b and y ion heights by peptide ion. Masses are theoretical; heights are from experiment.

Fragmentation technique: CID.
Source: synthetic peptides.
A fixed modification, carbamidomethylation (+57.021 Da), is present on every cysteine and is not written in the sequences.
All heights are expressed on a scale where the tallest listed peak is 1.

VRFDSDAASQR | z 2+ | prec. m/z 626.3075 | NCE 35
(256.177, 0.040) "b2"; (303.178, 0.010) "y2"; (390.210, 0.030) "y3"; (403.245, 0.020) "b3"; (461.247, 0.050) "y4";
(475.222, 0.020) "b9 2+"; (498.723, 0.020) "y9 2+"; (518.272, 0.500) "b4"; (532.284, 1.000) "y5"; (576.773, 0.030) "y10 2+";
(605.304, 0.090) "b5"; (647.311, 0.040) "y6"; (720.331, 0.850) "b6"; (734.343, 0.470) "y7"; (791.368, 0.080) "b7";
(849.370, 0.090) "y8"; (862.405, 0.150) "b8"; (949.437, 0.050) "b9"; (996.438, 0.260) "y9"; (1077.496, 0.090) "b10"

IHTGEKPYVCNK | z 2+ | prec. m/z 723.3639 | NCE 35
(251.150, 0.550) "b2"; (261.156, 0.060) "y2"; (352.198, 0.170) "b3"; (409.219, 0.030) "b4"; (421.186, 0.280) "y3";
(520.255, 0.240) "y4"; (538.262, 0.240) "b5"; (547.769, 0.010) "y9 2+"; (593.290, 0.040) "b10 2+"; (598.292, 0.570) "y10 2+";
(650.311, 0.310) "b11 2+"; (666.357, 0.600) "b6"; (683.318, 0.090) "y5"; (763.410, 0.060) "b7"; (780.371, 0.750) "y6";
(908.466, 0.350) "y7"; (926.473, 0.090) "b8"; (1025.542, 0.350) "b9"; (1037.508, 0.060) "y8"; (1094.530, 0.480) "y9";
(1185.572, 0.100) "b10"; (1195.578, 1.000) "y10"; (1299.615, 0.030) "b11"

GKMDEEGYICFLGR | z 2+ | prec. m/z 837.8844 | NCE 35
(317.164, 0.050) "b3"; (345.224, 0.070) "y3"; (374.153, 0.020) "b7 2+"; (432.191, 0.160) "b4"; (492.293, 0.210) "y4";
(493.250, 0.020) "y8 2+"; (557.771, 0.010) "y9 2+"; (561.234, 0.110) "b5"; (592.242, 0.030) "b10 2+"; (652.324, 0.680) "y5";
(679.806, 0.020) "y11 2+"; (690.276, 0.250) "b6"; (722.318, 0.030) "b12 2+"; (745.326, 0.060) "y12 2+"; (747.298, 0.090) "b7";
(765.408, 0.580) "y6"; (809.374, 0.100) "y13 2+"; (910.361, 0.250) "b8"; (928.471, 0.240) "y7"; (985.492, 1.000) "y8";
(1023.445, 0.380) "b9"; (1114.535, 0.580) "y9"; (1183.476, 0.130) "b10"; (1243.578, 0.370) "y10"; (1330.544, 0.080) "b11";
(1358.604, 0.350) "y11"; (1443.628, 0.170) "b12"; (1489.645, 0.360) "y12"; (1500.650, 0.040) "b13"

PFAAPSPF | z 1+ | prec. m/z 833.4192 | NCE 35
(245.128, 0.020) "b2"; (263.139, 0.680) "y2"; (316.166, 0.160) "b3"; (350.171, 0.070) "y3"; (387.203, 0.310) "b4";
(447.224, 1.000) "y4"; (484.255, 0.100) "b5"; (518.261, 0.370) "y5"; (571.287, 0.600) "b6"; (589.298, 0.110) "y6";
(668.340, 0.540) "b7"; (736.366, 0.060) "y7"

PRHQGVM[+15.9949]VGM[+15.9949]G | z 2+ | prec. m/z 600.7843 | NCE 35
(223.075, 0.060) "y2"; (254.161, 0.170) "b2"; (280.096, 0.100) "y3"; (338.188, 0.030) "b6 2+"; (379.165, 0.100) "y4";
(391.220, 0.120) "b3"; (411.706, 0.170) "b7 2+"; (461.240, 0.200) "b8 2+"; (474.207, 0.020) "y9 2+"; (489.751, 0.390) "b9 2+";
(519.279, 0.440) "b4"; (526.200, 0.270) "y5"; (552.258, 0.200) "y10 2+"; (563.268, 1.000) "b10 2+"; (576.300, 0.140) "b5";
(625.268, 0.020) "y6"; (675.369, 0.470) "b6"; (682.290, 0.120) "y7"; (810.348, 0.130) "y8"; (822.404, 0.270) "b7";
(921.472, 0.350) "b8"; (947.407, 0.160) "y9"; (978.494, 0.110) "b9"

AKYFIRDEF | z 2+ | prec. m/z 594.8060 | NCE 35
(200.139, 0.140) "b2"; (283.632, 0.020) "y4 2+"; (295.129, 0.010) "y2"; (363.203, 0.150) "b3"; (390.232, 0.010) "b6 2+";
(447.745, 0.070) "b7 2+"; (495.240, 0.020) "y7 2+"; (510.271, 0.070) "b4"; (512.267, 0.200) "b8 2+"; (559.287, 0.140) "y8 2+";
(566.257, 0.200) "y4"; (623.355, 0.050) "b5"; (679.341, 0.230) "y5"; (779.456, 0.050) "b6"; (826.409, 0.500) "y6";
(894.483, 0.140) "b7"; (989.473, 1.000) "y7"; (1023.526, 0.030) "b8"

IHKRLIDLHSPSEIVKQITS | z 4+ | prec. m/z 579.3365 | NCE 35
(207.098, 0.020) "y2"; (268.177, 0.030) "b4 2+"; (324.719, 0.030) "b5 2+"; (381.261, 0.020) "b6 2+"; (394.747, 0.020) "y7 2+";
(405.244, 0.010) "b10 3+"; (438.774, 0.040) "b7 2+"; (466.605, 0.030) "b12 3+"; (495.316, 0.010) "b8 2+"; (509.619, 0.170) "b13 3+";
(518.611, 0.020) "y14 3+"; (535.346, 0.040) "b4"; (547.314, 0.190) "b14 3+"; (551.311, 0.460) "y10 2+"; (556.305, 0.010) "y15 3+";
(563.846, 0.070) "b9 2+"; (607.362, 0.050) "b10 2+"; (623.035, 0.010) "b16 3+"; (665.721, 0.030) "b17 3+"; (675.404, 0.070) "y6";
(688.732, 0.020) "y18 3+"; (699.404, 0.050) "b12 2+"; (703.416, 0.470) "b18 3+"; (719.899, 0.020) "y13 2+"; (737.099, 1.000) "b19 3+";
(763.926, 0.180) "b13 2+"; (777.412, 0.010) "y14 2+"; (788.488, 0.030) "y7"; (820.468, 0.150) "b14 2+"; (833.954, 0.020) "y15 2+";
(870.002, 0.070) "b15 2+"; (876.541, 0.010) "b7"; (890.496, 0.020) "y16 2+"; (934.049, 0.020) "b16 2+"

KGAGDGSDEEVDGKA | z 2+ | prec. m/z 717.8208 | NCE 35
(218.150, 0.040) "y2"; (257.161, 0.020) "b3"; (275.171, 0.290) "y3"; (374.180, 0.020) "y7 2+"; (390.198, 0.140) "y4";
(429.209, 0.310) "b5"; (473.691, 0.030) "b10 2+"; (486.231, 0.050) "b6"; (489.267, 0.090) "y5"; (561.233, 0.040) "y11 2+";
(573.263, 0.050) "b7"; (580.739, 0.030) "b12 2+"; (589.744, 0.030) "y12 2+"; (609.249, 0.030) "b13 2+"; (618.309, 0.140) "y6";
(625.263, 0.080) "y13 2+"; (653.773, 0.140) "y14 2+"; (673.297, 0.280) "b14 2+"; (688.290, 0.410) "b8"; (747.352, 0.250) "y7";
(817.332, 0.160) "b9"; (862.379, 0.030) "y8"; (946.375, 0.520) "b10"; (949.411, 0.040) "y9"; (1006.432, 0.410) "y10";
(1045.443, 0.740) "b11"; (1121.459, 0.030) "y11"; (1160.470, 1.000) "b12"; (1178.481, 0.080) "y12"; (1217.492, 0.600) "b13";
(1249.518, 0.030) "y13"; (1306.539, 0.260) "y14"